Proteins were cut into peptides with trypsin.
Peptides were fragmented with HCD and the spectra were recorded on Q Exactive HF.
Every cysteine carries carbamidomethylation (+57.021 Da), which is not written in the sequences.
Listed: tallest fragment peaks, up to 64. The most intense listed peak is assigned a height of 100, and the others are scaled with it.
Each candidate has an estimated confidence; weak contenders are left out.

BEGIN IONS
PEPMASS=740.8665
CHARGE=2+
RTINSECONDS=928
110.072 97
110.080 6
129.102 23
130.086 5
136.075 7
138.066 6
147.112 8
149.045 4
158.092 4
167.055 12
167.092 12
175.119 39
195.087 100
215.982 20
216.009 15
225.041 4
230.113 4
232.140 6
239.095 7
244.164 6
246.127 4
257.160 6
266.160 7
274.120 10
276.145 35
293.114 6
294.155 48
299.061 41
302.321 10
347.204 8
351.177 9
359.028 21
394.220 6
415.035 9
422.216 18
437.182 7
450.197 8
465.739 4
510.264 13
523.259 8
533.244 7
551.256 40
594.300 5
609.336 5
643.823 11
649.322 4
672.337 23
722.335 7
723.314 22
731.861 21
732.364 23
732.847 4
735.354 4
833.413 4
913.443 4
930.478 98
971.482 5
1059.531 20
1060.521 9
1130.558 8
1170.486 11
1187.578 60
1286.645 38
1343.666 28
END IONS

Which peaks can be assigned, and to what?
175.119	y1 +R
347.204	y3 +TA
510.264	y4 +Y
609.336	y5 +V
930.478	y8 +PSH
465.739	y8 2+
1059.531	y9 +E
1130.558	y10 +A
1187.578	y11 +G
594.300	y11 2+
1286.645	y12 +V
643.823	y12 2+
1343.666	y13 +G
672.337	y13 2+
195.087	b2 +HG
294.155	b3 +V
351.177	b4 +G
422.216	b5 +A
551.256	b6 +E
158.092	y1-NH3
913.443	y8-NH3
276.145	b3-H2O
533.244	b6-H2O
167.092	a2
266.160	a3
394.220	a5
523.259	a6
731.861	precursor-H2O 2+
110.072	Imm-H
136.075	Imm-Y
732.364	precursor-H2O 2+ isotope

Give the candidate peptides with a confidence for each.
#1 HGVGAEPSHVYTAR	firm, 99%